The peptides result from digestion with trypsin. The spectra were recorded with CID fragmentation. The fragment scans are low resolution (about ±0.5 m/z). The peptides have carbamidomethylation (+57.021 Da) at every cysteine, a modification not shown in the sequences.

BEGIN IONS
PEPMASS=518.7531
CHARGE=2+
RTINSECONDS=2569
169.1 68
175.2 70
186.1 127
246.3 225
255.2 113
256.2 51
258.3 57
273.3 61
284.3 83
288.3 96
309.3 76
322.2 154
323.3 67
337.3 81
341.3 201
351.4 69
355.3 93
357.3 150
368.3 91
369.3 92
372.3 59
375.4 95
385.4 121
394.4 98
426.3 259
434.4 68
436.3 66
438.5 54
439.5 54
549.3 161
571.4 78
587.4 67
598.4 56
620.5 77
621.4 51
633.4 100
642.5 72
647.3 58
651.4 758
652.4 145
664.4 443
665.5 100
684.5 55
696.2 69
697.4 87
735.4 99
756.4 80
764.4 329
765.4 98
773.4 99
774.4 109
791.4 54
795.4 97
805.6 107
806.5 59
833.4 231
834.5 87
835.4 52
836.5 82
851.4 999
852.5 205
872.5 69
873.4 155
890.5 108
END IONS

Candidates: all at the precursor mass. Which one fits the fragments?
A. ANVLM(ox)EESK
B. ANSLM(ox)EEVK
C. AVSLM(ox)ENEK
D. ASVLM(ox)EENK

B - ANSLM(ox)EEVK. Count of matched b and y ions: 5 for A, 10 for B, 3 for C and 4 for D.

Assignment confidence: 0.99
Annotated peaks:
- b2-17, 169.1
- b2, 186.1
- y2, 246.3
- b3-18, 255.2
- b3, 273.3
- y3-18, 357.3
- b4-17, 369.3
- y3, 375.4
- y7^2, 426.3
- y5-18, 633.4
- y5, 651.4
- y5 iso1, 652.4
- y6, 764.4
- y6 iso1, 765.4
- b7-18, 773.4
- b7-17, 774.4
- b7, 791.4
- y7-18, 833.4
- y7-18 iso1, 834.5
- y7, 851.4
- y7 iso1, 852.5
- b8-18, 872.5
- b8-17, 873.4
- b8, 890.5